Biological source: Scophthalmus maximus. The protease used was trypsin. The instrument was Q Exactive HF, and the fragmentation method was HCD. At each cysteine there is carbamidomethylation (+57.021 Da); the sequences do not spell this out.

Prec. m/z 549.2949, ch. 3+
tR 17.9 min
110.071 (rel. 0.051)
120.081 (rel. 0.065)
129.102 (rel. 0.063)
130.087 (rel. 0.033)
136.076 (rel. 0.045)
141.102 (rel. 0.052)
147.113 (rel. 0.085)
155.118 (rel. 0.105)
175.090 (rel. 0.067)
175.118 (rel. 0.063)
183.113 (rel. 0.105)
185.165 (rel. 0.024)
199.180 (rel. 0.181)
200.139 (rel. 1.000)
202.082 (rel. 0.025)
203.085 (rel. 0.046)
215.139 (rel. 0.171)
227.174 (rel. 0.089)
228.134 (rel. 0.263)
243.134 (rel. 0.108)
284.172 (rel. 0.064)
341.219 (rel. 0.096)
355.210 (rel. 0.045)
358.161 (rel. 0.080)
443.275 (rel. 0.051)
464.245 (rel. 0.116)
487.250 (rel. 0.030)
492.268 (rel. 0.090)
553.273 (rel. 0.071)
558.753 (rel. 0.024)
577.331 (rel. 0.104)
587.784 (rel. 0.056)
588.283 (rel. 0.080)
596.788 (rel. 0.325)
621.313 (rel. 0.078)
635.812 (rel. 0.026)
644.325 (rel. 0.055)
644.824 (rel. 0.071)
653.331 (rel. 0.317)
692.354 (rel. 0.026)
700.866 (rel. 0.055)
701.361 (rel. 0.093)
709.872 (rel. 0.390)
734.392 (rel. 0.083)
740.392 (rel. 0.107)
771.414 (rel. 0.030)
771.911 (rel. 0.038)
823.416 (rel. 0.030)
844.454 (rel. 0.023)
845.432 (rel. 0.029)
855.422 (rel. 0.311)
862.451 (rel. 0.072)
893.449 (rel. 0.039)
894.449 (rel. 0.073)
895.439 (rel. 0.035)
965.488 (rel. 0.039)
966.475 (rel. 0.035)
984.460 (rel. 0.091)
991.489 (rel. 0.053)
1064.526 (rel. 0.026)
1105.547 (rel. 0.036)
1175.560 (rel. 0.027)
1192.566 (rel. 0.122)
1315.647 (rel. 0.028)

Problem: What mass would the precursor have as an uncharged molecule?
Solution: 1644.863 Da, from (m/z − 1.00728) × 3.

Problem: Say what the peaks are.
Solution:
imm H	110.071
y1-H2O	129.102
y1-NH3	130.087
y1	147.113
internal-IL-CO	199.180
a2	200.139
internal-SN	202.082
internal-LE-CO	215.139
internal-IL	227.174
b2	228.134
internal-LE	243.134
y2	284.172
b3	341.219
y3	355.210
y8-H2O^2+	487.250
y4	492.268
y9^2+	553.273
y10-H2O^2+	587.784
y10-NH3^2+	588.283
y10^2+	596.788
y5	621.313
y11-H2O^2+	644.325
y11-NH3^2+	644.824
y11^2+	653.331
y12-H2O^2+	700.866
y12-NH3^2+	701.361
y12^2+	709.872
y6	734.392
y7-H2O	844.454
y7-NH3	845.432
y7	862.451
y8	991.489
y9	1105.547
y10	1192.566

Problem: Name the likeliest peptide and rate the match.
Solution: NILLSNEQLEHAHK (very high)

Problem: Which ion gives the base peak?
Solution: The peak at m/z 200.139 comes from a2, that is, the first 2 residues (NI), charge 1+, minus CO.

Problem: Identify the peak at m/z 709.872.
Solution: m/z 709.872: y12^2+, the last 12 residues (LLSNEQLEHAHK), charge 2+.